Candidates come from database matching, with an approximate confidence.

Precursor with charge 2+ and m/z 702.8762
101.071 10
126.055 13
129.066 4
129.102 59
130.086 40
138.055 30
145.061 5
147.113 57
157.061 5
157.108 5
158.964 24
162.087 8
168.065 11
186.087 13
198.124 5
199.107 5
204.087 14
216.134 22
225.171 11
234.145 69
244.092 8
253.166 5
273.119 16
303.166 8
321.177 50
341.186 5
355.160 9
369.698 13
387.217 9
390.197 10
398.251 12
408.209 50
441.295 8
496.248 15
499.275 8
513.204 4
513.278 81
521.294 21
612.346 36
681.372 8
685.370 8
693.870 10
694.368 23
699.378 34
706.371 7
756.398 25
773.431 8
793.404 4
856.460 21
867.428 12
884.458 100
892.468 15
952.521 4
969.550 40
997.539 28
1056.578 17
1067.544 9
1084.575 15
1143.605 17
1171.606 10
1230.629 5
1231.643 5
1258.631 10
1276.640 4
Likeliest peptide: RLQDVSGQLSSSK (0.99)
PTMs: none; Monoisotopic mass: 1403.7369 Da; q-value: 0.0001; Taxon: Homo sapiens; Residues the ladder does not order: R1-Q3
Explained peaks:
147.113,y1
234.145,y2
321.177,y3
408.209,y4
521.294,y5
706.371,y7
793.404,y8
892.468,y9
398.251,b3
513.278,b4
612.346,b5
699.378,b6
756.398,b7
884.458,b8
997.539,b9
499.275,b9 2+
1084.575,b10
1171.606,b11
1258.631,b12
129.102,y1-H2O
130.086,y1-NH3
216.134,y2-H2O
303.166,y3-H2O
390.197,y4-H2O
1230.629,y12-H2O
253.166,b2-NH3
496.248,b4-NH3
681.372,b6-H2O
341.186,b6-H2O 2+
369.698,b7-H2O 2+
867.428,b8-NH3
1067.544,b10-NH3
856.460,a8
969.550,a9
1056.578,a10
1143.605,a11
693.870,precursor-H2O 2+
694.368,precursor-NH3 2+
145.061,internal SG
186.087,internal GQ
244.092,internal QD
273.119,internal SGQ
101.071,imm Q
1231.643,y12-H2O isotope

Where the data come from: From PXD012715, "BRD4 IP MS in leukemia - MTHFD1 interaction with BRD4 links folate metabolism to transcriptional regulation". Organism: Homo sapiens. The sample: material: nuclear extract of leukemia cells; treatment: anti-BRD4 pull-down; extract: BRD4 immunopurification, on-bead digest. Proteins were subjected to digestion with trypsin. Mass spectrometer Q Exactive, fragmentation HCD.